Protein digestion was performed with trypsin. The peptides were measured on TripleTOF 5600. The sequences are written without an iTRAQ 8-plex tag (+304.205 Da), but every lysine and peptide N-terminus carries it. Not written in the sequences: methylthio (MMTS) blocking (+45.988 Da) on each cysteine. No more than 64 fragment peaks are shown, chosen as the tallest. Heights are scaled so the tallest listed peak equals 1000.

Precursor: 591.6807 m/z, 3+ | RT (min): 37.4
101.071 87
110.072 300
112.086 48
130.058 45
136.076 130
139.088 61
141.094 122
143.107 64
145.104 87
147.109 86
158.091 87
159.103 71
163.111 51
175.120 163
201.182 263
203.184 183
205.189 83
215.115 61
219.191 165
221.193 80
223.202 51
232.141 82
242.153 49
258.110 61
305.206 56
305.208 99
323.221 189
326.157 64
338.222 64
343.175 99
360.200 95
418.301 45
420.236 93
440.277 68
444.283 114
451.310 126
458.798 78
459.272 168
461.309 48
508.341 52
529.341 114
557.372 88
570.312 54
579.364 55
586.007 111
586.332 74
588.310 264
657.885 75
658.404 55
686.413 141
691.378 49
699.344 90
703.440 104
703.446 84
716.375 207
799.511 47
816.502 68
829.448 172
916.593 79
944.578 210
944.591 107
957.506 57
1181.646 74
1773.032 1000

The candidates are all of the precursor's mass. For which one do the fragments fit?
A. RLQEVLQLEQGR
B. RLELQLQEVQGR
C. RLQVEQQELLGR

Option B, RLELQLQEVQGR. Matched ions (b and y): 4 for A, 13 for B and 3 for C.

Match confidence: high, 99%
Interpreted peaks:
* 1773.032 = p
* 588.310 = y5
* 944.578 = b5
* 716.375 = y6
* 829.448 = y7
* 459.272 = y4
* 175.120 = y1
* 686.413 = b3-NH3
* 529.341 = b6^2+
* 586.007 = p-NH3^3+
* 703.440 = b3
* 343.175 = y3-NH3
* 360.200 = y3
* 699.344 = y6-NH3
* 557.372 = b2-NH3
* 101.071 = Imm-Q
* 158.091 = y1-NH3
* 232.141 = y2
* 916.593 = a5
* 657.885 = b8^2+
* 1181.646 = y10-H2O
* 215.115 = y2-NH3
* 957.506 = y8
* 461.309 = b1
* 112.086 = Imm-R-NH3
* 799.511 = b4-NH3